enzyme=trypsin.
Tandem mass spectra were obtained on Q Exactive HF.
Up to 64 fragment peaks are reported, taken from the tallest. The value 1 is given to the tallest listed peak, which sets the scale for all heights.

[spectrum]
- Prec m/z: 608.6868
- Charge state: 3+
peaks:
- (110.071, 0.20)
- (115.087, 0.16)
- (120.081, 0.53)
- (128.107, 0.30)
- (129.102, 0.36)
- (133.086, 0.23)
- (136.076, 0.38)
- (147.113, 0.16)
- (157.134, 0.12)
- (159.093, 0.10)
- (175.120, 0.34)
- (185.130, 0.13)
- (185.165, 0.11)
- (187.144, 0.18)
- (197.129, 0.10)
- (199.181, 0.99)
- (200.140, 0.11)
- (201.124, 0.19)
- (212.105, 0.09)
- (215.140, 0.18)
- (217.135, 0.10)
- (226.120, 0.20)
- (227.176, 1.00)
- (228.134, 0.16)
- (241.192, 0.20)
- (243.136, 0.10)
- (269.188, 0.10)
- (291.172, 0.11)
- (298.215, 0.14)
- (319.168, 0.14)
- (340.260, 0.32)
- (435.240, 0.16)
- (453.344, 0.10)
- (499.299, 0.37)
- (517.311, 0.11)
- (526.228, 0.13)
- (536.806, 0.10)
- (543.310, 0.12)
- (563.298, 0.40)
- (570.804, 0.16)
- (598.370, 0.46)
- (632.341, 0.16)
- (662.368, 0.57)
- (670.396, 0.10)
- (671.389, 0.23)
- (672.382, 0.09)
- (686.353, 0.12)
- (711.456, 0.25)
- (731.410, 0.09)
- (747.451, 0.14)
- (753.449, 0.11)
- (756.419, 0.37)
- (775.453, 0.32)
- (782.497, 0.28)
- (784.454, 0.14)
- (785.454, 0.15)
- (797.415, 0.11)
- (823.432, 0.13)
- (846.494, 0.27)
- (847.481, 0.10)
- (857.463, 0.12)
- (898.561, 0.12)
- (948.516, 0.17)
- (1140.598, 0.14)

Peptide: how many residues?
The peptide is 17 residues long.

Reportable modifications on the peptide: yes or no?
Yes, this peptide carries deamidation on N6 and oxidation on M16.

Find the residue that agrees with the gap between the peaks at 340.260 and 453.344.
Observed 113.084, residue mass 113.084, matched to leucine or isoleucine (L/I).

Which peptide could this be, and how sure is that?
  LIILAN[Deamidated]GGPQALVQIM[Oxidation]R (0.90)

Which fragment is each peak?
mz,ion
175.120,y1
199.181,a2
212.105,internal GGP
227.176,b2
298.215,internal ILA
340.260,b3
435.240,y3
453.344,b4
499.299,y4-CH4SO
563.298,y4
598.370,y5-CH4SO
662.368,y5
686.353,y13^2
711.456,y6-CH4SO
753.449,b8
775.453,y6
846.494,y7
847.481,y16-NH3^2

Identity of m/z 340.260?
m/z 340.260 corresponds to b3, i.e. the first 3 residues (LII), charge 1+.